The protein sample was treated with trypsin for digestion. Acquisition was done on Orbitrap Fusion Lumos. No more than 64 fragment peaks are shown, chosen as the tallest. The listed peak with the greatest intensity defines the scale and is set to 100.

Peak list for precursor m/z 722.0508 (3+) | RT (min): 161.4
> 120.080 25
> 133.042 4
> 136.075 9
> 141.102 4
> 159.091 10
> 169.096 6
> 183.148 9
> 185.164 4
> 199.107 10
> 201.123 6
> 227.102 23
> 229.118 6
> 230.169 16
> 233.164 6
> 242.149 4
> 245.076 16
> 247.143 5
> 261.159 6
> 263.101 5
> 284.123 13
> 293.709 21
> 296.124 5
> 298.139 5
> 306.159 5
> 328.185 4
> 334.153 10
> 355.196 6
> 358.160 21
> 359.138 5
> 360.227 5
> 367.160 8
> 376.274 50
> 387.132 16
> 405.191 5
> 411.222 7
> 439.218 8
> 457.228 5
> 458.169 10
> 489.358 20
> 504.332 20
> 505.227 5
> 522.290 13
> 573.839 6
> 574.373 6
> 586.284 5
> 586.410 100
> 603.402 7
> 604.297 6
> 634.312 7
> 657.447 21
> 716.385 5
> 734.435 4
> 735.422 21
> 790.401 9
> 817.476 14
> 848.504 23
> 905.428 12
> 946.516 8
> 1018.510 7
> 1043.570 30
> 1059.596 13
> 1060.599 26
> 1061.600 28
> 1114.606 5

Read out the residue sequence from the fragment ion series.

Taking the precursor at m/z 722.0508 with its charge of 3+, we get a neutral mass of 2163.131 Da.

y-ion ladder, read starting at the C-terminus, from H2O plus a proton (19.018):
y1 376.274: +357.256 = K(+229.16)
y2 489.358: +113.084 = L/I
y3 586.410: +97.052 = P
y4 657.447: +71.037 = A
y5 817.476: +160.029 = C(+57.02)
y6 946.516: +129.040 = E
y7 1043.570: +97.054 = P
y8 1114.606: +71.036 = A
Step from the final y ion to the whole peptide (MH+): 1049.53 = an unread stretch

Take a proton (1.007) as the start and read the b series from the N-terminus:
b2 245.076: +244.069 = a mass that would fit D + E, or M(+15.99) + P
b3 358.160: +113.084 = L/I
b4 457.228: +99.068 = V
b5 604.297: +147.069 = F

The complement of y 1114.606 lies 446.24 from b 604.297: an unread stretch

These steps get as far as <gap 244.069>LVF<gap 446.24>APEC(+57.02)APLK(+229.16), leaving the gaps open. Leu and Ile weigh the same, so both are written L.

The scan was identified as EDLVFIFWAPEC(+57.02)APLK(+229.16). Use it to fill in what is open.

- ED: calculated 244.070, observed 244.069
- IFW: calculated 446.232, observed 446.24
Its calculated mass is 2163.128 Da, and the precursor gives 2163.131.

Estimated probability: 99%
Assigned peaks:
mz,ion
120.080,imm. F
133.042,imm. C(cam)
141.102,int. AP-CO
159.091,imm. W
169.096,int. AP
199.107,int. PE-CO
201.123,int. DL-CO
227.102,int. PE
229.118,int. DL
230.169,cleaved tag
233.164,int. FI-CO
245.076,b2
247.143,int. VF
261.159,int. FI
293.709,y3^2
298.139,int. APE
306.159,int. FW-CO
328.185,int. DLV
334.153,int. FW
358.160,b3
360.227,int. LVF
376.274,y1
387.132,int. PEC(+57.02)
405.191,int. FWA
439.218,b4-H2O
457.228,b4
458.169,int. APEC(+57.02)
489.358,y2
522.290,y7^2
586.284,b5-H2O
586.410,y3
604.297,b5
657.447,y4
817.476,y5
946.516,y6
1043.570,y7
1114.606,y8